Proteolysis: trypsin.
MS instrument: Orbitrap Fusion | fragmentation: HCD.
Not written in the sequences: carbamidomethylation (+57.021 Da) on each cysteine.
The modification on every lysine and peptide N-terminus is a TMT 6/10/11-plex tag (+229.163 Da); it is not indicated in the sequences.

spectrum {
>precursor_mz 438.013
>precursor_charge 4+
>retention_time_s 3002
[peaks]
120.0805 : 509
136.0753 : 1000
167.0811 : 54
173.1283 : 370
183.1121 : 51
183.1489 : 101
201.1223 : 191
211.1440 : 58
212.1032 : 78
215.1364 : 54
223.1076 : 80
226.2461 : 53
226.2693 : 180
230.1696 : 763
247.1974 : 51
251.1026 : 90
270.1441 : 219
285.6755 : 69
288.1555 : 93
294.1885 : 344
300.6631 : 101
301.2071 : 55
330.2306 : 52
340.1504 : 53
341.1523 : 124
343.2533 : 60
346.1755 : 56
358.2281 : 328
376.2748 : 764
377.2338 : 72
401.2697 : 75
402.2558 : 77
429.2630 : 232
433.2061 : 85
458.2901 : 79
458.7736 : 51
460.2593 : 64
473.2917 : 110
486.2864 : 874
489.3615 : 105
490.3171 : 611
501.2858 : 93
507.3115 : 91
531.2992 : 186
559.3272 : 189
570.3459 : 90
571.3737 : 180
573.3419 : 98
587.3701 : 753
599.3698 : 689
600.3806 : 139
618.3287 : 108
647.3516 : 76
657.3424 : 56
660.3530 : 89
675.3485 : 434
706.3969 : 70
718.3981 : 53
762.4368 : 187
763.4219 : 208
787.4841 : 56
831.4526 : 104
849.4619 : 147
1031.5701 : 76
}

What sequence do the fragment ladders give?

Converting the precursor at m/z 438.013 (4+) to neutral mass gives 1748.023 Da.

Reading the y ions from the C-terminus, with water plus a proton (19.018) as the start:
y1 376.2748: +357.2570 = K(+229.16)
y2 490.3171: +114.0423 = N
y3 587.3701: +97.0530 = P
y5 787.4841: +200.1140 = possibly L/I + S, or T + V
End of the y ladder to MH+: 961.55 = a gap of unknown composition

The b ions, taken from the N-terminus, build up from a proton (1.007):
b1 358.2281: +357.2208 = Q with the terminal +229.16
b2 429.2630: +71.0349 = A
b3 486.2864: +57.0234 = G
b4 599.3698: +113.0834 = L/I
b5 762.4368: +163.0670 = Y
b6 849.4619: +87.0251 = S

b 849.4619 plus y 787.4841 differs from the neutral mass plus two protons by 113.09 = L/I

Putting the steps together: QAGLYSL[200.1140]PNK. This is not a full sequence. L stands for leucine or isoleucine, which have the same mass.

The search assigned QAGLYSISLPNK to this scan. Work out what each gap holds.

- SL: calculated 200.116, observed 200.1140
Total: 1748.024 Da calculated, 1748.023 Da from the precursor.

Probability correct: 0.99
Identified fragments: [(136.0753, "immonium Y"), (173.1283, "int. SI-CO"), (183.1121, "int. SI-H2O"), (183.1489, "int. LP-CO"), (201.1223, "int. SI"), (211.1440, "int. LP"), (212.1032, "int. PN"), (223.1076, "int. YS-CO"), (230.1696, "cleaved tag"), (251.1026, "int. YS"), (270.1441, "int. SIS-H2O"), (285.6755, "y3-NH3^2+"), (288.1555, "int. SIS"), (294.1885, "y3^2+"), (330.2306, "a1"), (358.2281, "b1"), (376.2748, "y1"), (401.2697, "a2"), (429.2630, "b2"), (458.2901, "a3"), (473.2917, "y2-NH3"), (486.2864, "b3"), (490.3171, "y2"), (570.3459, "y3-NH3"), (571.3737, "a4"), (587.3701, "y3"), (599.3698, "b4"), (762.4368, "b5"), (787.4841, "y5"), (831.4526, "b6-H2O"), (849.4619, "b6"), (1031.5701, "b8-H2O")]